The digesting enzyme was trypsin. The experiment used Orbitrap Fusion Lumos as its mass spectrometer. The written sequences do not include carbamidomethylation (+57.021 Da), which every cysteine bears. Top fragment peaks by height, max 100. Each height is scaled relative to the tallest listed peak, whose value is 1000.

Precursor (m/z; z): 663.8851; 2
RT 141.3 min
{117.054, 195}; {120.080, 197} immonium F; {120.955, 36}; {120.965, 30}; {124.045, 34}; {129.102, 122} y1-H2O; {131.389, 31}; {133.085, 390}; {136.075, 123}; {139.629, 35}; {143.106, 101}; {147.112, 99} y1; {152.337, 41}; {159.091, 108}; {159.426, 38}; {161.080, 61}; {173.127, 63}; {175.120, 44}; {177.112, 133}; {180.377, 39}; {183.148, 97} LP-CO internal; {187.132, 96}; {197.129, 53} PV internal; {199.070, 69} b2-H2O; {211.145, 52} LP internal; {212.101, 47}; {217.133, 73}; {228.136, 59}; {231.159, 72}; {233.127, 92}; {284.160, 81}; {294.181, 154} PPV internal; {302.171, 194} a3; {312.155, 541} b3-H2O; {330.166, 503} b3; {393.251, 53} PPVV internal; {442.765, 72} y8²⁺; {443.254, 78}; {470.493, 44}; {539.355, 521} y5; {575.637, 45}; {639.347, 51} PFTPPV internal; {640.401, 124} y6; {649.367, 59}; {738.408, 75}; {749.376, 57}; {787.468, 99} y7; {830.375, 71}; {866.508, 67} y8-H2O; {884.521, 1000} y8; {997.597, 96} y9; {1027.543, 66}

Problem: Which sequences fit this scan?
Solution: [Acetyl]-SSILPFTPPVVK
Confidence: almost certain

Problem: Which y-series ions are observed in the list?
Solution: y1, y5, y6, y7, y8 and y9.

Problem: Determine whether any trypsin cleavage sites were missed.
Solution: Count: 0.

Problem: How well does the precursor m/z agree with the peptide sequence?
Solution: Expected m/z 663.8870; deviation -2.9 ppm.